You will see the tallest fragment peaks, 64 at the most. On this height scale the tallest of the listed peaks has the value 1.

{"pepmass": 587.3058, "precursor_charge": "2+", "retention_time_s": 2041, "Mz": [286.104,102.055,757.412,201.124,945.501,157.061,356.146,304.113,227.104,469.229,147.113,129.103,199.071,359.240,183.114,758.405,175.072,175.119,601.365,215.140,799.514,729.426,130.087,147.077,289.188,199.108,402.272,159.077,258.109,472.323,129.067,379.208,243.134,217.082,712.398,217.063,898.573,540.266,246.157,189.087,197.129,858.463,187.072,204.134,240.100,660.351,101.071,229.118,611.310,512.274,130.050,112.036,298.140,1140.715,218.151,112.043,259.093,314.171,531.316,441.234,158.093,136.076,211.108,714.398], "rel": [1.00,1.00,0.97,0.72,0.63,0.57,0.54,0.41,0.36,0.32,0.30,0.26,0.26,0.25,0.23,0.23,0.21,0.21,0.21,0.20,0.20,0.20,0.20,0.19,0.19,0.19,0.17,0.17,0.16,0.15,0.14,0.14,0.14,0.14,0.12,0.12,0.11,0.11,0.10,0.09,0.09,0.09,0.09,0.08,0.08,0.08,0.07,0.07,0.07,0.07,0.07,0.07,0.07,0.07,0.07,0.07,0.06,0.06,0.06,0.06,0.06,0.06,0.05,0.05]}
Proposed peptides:
#1 SSEIPEELAAK (confidence 0.99)
Elemental formula: C50H84N12O20; Bond coverage: 9 of 10; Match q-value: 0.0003; Observed mass: 1172.597 Da; Order not shown by the fragments: none
Identified fragments:
102.055	imm E
129.103	y1-H2O
130.087	y1-NH3
147.077	a2
147.113	y1
157.061	b2-H2O
175.072	b2
201.124	y2-NH3
218.151	y2
286.104	b3-H2O
289.188	y3
304.113	b3
314.171	ELA internal
356.146	PEE internal
379.208	y7^2
402.272	y4
469.229	EIPE internal
531.316	y5
540.266	PEELA internal
611.310	PEELAA internal
660.351	y6
757.412	y7

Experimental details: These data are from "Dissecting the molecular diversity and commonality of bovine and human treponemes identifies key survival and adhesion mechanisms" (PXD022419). Conditions of this sample: organism: Treponema pedis; material: cell pellet. The peptides result from digestion with trypsin. Spectra from Q Exactive.